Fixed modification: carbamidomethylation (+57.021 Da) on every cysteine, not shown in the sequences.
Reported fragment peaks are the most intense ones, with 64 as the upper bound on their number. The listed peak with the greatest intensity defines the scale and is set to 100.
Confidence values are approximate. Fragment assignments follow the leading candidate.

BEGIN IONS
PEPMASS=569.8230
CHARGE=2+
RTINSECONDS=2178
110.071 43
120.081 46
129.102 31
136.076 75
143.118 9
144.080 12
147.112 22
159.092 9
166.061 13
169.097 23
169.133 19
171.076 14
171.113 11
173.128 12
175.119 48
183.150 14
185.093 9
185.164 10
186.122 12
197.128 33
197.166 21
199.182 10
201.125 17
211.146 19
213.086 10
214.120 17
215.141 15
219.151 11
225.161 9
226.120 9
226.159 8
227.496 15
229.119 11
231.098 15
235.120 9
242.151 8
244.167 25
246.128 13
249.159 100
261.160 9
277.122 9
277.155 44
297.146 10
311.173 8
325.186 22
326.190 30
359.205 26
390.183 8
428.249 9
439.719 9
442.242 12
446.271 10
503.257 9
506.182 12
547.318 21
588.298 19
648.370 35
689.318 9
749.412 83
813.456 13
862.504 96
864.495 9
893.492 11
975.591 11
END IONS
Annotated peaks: 175.119 (y1 +R), 446.271 (y4 +LSA), 547.318 (y5 +T), 648.370 (y6 +T), 749.412 (y7 +T), 862.504 (y8 +L), 975.591 (y9 +L), 277.155 (b2 +YL), 893.492 (b8), 249.159 (a2), 136.076 (imm(Y))
Candidate sequences:
1. YLLTTTLSAR (secure)
Precursor error: -7.0 ppm; Backbone bonds with an ion: 8 of 9; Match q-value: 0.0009; Measured neutral mass: 1137.631 Da; Order not shown by the fragments: L7-S8

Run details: Sample organism: Bos taurus. Recorded for this sample: strain: Holstein; material: rumen epithelium. The protease here was trypsin. For these measurements the instrument was Q Exactive HF and fragmentation was done by HCD.